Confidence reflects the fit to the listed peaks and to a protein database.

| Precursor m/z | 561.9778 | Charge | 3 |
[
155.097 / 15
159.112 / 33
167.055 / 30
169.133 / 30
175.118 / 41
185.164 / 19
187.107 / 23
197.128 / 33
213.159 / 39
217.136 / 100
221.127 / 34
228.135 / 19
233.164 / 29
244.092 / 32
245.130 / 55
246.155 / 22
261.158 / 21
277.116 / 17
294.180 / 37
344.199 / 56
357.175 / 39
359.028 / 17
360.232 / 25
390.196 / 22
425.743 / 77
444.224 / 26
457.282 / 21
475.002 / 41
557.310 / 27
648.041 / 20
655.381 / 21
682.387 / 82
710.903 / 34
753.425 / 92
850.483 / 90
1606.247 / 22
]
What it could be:
1. MLVLFETPAGFALFK - 99%
PTMs: none; Precursor error: +0.6 ppm; Explained intensity: 57%; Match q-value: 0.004; Measured neutral mass: 1682.912 Da
Annotation: 185.164 -> LV-CO internal, 213.159 -> LV internal, 217.136 -> a2, 233.164 -> LF-CO internal, 245.130 -> b2, 261.158 -> LF internal, 277.116 -> FE internal, 294.180 -> y2, 344.199 -> b3, 425.743 -> y8(2+), 444.224 -> PAGFA internal, 457.282 -> b4, 682.387 -> y6, 753.425 -> y7, 850.483 -> y8

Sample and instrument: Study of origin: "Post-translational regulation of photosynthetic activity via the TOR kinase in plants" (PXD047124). Sample origin: Nicotiana benthamiana. Sample conditions: material: leaf; treatment: vehicle (DMSO). Protease for the digest: trypsin. Note that the data were acquired on Q Exactive with HCD fragmentation.